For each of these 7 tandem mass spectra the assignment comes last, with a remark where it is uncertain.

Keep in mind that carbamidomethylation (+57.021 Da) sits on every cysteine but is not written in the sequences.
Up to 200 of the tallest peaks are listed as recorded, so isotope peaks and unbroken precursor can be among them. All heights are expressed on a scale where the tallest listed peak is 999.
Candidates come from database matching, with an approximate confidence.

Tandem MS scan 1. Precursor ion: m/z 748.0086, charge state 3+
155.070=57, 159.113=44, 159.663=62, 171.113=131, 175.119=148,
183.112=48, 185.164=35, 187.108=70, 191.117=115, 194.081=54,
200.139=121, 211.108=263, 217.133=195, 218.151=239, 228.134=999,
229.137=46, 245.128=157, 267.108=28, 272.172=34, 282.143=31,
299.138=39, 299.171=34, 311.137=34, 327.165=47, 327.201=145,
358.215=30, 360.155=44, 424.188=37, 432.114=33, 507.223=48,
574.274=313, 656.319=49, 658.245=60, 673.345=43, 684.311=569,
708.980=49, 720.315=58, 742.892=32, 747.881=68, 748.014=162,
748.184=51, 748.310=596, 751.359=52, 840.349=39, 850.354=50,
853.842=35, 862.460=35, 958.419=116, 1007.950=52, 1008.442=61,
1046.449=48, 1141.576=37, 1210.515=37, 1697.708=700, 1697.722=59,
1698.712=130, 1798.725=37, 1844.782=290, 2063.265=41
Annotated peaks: 218.151: y2, 507.223: y4, 658.245: y5, 1046.449: y8, 1697.708: y13, 1844.782: y14, 958.419: y15²⁺, 1007.950: y16²⁺, 228.134: b2, 327.201: b3, 840.349: y13-H2O²⁺, 211.108: b2-NH3, 200.139: a2, 748.014: prec³⁺, 171.113: internal-VA, 217.133: internal-FP-CO, 245.128: internal-FP, 299.171: internal-QVA, 311.137: internal-YF, 360.155: internal-PFD, 229.137: b2+i, 1698.712: y13+i
Rank 1: VQVAFPFDEYFQIECEAK + a sodium ion in place of a proton (+21.982 Da) (site open)
Estimated confidence: about even

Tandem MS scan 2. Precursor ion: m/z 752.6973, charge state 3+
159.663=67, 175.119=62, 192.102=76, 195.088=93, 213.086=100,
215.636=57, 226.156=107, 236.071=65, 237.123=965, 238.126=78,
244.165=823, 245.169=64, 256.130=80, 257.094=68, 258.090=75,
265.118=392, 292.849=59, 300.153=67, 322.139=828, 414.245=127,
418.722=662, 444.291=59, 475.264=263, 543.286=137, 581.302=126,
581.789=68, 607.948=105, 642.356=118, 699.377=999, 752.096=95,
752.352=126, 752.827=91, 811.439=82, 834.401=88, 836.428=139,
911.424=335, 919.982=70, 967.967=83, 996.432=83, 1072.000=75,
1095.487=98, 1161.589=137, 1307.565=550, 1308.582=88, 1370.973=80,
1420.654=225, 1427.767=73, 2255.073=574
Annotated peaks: no ion series assigned
Rank 1: no confident match

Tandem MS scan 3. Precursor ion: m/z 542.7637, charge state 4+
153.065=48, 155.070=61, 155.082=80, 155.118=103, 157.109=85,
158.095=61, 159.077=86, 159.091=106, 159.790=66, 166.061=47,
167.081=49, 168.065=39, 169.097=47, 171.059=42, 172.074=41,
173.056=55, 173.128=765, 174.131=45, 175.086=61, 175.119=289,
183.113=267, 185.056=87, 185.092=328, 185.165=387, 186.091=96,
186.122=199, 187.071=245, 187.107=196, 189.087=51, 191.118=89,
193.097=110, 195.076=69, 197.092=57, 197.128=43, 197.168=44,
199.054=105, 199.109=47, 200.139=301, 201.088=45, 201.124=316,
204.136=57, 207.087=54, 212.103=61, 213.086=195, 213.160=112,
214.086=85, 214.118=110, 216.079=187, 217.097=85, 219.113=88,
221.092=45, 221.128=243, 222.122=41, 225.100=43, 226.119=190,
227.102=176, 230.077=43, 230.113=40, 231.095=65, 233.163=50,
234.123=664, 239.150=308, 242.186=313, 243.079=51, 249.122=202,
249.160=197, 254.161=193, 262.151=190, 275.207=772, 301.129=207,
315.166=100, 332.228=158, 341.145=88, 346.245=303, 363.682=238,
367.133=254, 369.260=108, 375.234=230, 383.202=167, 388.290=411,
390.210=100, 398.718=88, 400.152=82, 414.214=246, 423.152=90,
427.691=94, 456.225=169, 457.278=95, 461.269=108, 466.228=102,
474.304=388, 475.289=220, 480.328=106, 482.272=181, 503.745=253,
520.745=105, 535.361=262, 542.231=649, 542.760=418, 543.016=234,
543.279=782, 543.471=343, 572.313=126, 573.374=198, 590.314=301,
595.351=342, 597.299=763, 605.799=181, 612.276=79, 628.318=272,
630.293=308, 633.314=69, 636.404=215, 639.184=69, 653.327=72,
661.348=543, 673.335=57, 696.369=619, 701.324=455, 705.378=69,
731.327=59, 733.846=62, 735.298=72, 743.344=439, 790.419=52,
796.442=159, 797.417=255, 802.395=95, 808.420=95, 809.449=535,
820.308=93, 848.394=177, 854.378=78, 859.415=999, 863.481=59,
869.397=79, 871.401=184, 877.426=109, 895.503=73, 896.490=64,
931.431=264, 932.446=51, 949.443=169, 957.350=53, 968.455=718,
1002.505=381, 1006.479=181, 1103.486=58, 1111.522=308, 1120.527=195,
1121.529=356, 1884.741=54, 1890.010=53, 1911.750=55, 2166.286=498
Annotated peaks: 275.207: y2, 346.245: y3, 475.289: y4, 705.378: y6, 802.395: y7, 859.415: y8, 1006.479: y9, 503.745: y9²⁺, 1120.527: y10, 414.214: b3, 630.293: b5, 701.324: b6, 848.394: b7, 949.443: b8, 457.278: y4-H2O, 869.397: y16-NH3²⁺, 612.276: b5-H2O, 931.431: b8-H2O, 249.160: a2, 673.335: a6, 542.760: prec⁴⁺, 315.166: internal-TVN, 543.016: prec⁴⁺+i
Rank 1: LYHSEAFTVNFGD(-h2o)TEEAKK
Estimated confidence: about even
Lower-ranked matches: LYHSEAFTVNFGDTE(-h2o)EAKK - less likely; LYHSEAFTVNFGDT(-h2o)EEAKK - less likely

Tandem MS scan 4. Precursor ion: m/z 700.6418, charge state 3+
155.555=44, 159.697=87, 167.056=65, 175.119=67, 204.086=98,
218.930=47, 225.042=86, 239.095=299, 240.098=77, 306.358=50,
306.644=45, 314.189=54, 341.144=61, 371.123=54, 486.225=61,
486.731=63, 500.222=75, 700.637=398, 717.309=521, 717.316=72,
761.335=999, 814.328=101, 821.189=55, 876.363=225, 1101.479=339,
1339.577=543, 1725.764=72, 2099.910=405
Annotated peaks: 175.119: y1, 761.335: y8, 876.363: y9, 1101.479: y11, 717.309: b5, 500.222: b8²⁺, 1339.577: b11, 814.328: b6-NH3, 700.637: prec³⁺, 2099.910: prec, 341.144: internal-PQN(deam)
Rank 1: RRECDNPAPQN(deam)GGASCPGR
Estimated confidence: highly likely

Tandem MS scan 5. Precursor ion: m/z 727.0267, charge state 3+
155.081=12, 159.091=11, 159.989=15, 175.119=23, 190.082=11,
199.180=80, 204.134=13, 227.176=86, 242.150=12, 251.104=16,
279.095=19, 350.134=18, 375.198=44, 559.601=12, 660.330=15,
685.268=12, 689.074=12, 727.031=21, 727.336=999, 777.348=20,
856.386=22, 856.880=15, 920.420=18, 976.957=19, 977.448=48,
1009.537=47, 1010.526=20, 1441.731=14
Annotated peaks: 175.119: y1, 375.198: y3, 660.330: y6, 777.348: y14²⁺, 856.386: y16²⁺, 920.420: y17²⁺, 976.957: y18²⁺, 227.176: b2, 199.180: a2, 727.031: prec³⁺, 242.150: internal-LQ
Rank 1: ILLQGTPVAQMTEDAVDAER with a sodium ion in place of a proton (+21.982 Da); the site is not settled
Estimated confidence: about even

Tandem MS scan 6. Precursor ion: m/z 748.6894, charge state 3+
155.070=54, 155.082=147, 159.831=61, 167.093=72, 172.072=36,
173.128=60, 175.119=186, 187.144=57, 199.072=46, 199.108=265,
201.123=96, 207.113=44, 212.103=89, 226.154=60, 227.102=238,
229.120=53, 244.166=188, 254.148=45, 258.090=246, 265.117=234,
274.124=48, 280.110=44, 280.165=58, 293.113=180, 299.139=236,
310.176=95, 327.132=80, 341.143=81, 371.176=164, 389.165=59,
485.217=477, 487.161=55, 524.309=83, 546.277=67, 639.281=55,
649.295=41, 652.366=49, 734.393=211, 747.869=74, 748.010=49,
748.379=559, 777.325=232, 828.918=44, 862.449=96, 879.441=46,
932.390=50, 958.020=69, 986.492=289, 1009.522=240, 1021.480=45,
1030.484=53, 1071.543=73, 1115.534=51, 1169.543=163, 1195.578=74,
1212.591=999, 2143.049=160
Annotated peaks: 310.176: y2, 524.309: y4, 652.366: y5, 986.492: y8, 1115.534: y9, 1212.591: y10, 293.113: b2, 777.325: b6, 254.148: y4-NH3²⁺, 1195.578: y10-NH3, 265.117: a2, 341.143: internal-PEN, 371.176: internal-PCL, 485.217: internal-PCLN
Rank 1: YEPCLNPGVPENGYQTLYK via the M+2 peak
Estimated confidence: highly likely

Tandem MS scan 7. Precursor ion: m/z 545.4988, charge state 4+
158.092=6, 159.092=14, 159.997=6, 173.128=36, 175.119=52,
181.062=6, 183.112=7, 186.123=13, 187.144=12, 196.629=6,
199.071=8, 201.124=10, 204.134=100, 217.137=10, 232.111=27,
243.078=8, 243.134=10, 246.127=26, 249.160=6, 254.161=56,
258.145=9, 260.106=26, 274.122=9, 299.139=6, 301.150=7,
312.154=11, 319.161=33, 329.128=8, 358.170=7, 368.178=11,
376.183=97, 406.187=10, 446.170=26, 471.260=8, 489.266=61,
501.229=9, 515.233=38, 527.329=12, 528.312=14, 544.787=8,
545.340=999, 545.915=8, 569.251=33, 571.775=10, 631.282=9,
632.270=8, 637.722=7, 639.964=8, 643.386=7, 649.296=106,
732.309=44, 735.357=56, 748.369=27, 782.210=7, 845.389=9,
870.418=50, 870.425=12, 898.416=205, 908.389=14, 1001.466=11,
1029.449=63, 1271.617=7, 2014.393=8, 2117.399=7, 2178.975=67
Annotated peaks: 204.134: y2, 319.161: y3, 376.183: y4, 489.266: y5, 649.296: y6, 748.369: y7, 908.389: y8, 254.161: b2, 735.357: b7, 368.178: b7²⁺, 898.416: b8, 1029.449: b9, 515.233: b9²⁺, 571.775: b10²⁺, 186.123: y2-H2O, 301.150: y3-H2O, 358.170: y4-H2O, 632.270: y6-NH3, 870.418: a8, 1001.466: a9, 2178.975: prec, 232.111: internal-CV-CO, 243.134: internal-LE, 246.127: internal-CL-CO, 260.106: internal-CV, 274.122: internal-CL, 446.170: internal-CLGN(deam)
Rank 1: RPHETGGYMLECVCLGN(deam)GK
Estimated confidence: almost certain

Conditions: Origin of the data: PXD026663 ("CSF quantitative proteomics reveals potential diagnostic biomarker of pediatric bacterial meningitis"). This one is from Homo sapiens. Label-free proteomics of cerebrospinal fluid from children with bacterial meningitis, viral meningitis and non-infected hospital controls. The aim is to find proteins that distinguish bacterial meningitis from the other groups as diagnostic biomarkers. The peptides come from proteins digested with trypsin. Measurements were performed with Q Exactive as the instrument. Multiply charged fragments may be listed at their singly charged m/z, since the data were charge-deconvoluted.